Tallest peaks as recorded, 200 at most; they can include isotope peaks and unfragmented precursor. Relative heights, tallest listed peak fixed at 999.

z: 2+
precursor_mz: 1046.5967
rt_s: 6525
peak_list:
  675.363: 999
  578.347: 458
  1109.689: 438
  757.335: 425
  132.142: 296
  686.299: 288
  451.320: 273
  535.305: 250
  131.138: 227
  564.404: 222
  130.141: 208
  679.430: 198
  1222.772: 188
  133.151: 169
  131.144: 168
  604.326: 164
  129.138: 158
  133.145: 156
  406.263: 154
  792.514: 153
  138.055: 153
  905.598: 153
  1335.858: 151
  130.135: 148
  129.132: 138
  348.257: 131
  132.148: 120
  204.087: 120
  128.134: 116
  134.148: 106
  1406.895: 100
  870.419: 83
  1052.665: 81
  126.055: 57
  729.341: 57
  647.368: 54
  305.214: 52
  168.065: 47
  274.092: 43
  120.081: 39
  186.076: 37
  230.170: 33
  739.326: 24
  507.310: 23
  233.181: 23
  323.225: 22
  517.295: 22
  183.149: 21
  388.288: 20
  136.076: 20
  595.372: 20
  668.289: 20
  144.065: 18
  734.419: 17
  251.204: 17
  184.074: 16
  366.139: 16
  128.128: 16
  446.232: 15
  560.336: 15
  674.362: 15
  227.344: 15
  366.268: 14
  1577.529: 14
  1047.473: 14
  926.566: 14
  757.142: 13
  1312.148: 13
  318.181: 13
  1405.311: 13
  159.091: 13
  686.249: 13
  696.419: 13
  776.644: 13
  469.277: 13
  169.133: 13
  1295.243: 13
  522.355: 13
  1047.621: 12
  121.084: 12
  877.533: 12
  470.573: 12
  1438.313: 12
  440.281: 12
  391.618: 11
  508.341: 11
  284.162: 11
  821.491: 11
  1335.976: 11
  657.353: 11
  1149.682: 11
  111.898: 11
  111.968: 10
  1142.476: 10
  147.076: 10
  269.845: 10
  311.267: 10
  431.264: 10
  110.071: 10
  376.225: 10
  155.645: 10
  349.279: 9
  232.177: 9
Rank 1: (+304.21)-TEC(+47.98)ALLGFILDLK(+304.21) - 0.45; else (+304.21)-TEC(+47.98)ALLGFLLDLK(+304.21) - 0.45
Interpreted peaks under the best match: y7 1109.689, b4 757.335, tag reporter 132.142, b3 686.299, y1 451.320, b2 535.305, tag reporter 131.138, y2 564.404, tag reporter 130.141, y3 679.430, y8 1222.772, tag reporter 133.151, tag reporter 131.144, tag reporter 129.138, tag reporter 133.145, b1 406.263, y4 792.514, y5 905.598, y9 1335.858, tag reporter 130.135, tag reporter 129.132, tag reporter 132.148, tag reporter 128.134, tag reporter 134.148, y10 1406.895, b5 870.419, y6 1052.665, a4 729.341, whole tag 305.214, Imm-F 120.081, b4-H2O 739.326, a2 507.310, b2-H2O 517.295, b3-H2O 668.289, tag reporter 128.128, LGF internal 318.181, LLGF internal 431.264

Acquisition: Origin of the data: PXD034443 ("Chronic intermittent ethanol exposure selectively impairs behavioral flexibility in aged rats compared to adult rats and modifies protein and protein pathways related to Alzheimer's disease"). In terms of species, the sample is from Rattus norvegicus. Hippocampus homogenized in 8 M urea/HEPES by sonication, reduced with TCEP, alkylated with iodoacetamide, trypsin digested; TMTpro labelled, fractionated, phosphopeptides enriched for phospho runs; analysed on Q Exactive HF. Sample details: material: hippocampus; time: aged (70 weeks old at start); tmt mix: ethanol gavage and water gavage rats; fraction: 12. Proteolytic enzyme: trypsin. Spectra were acquired on Q Exactive HF.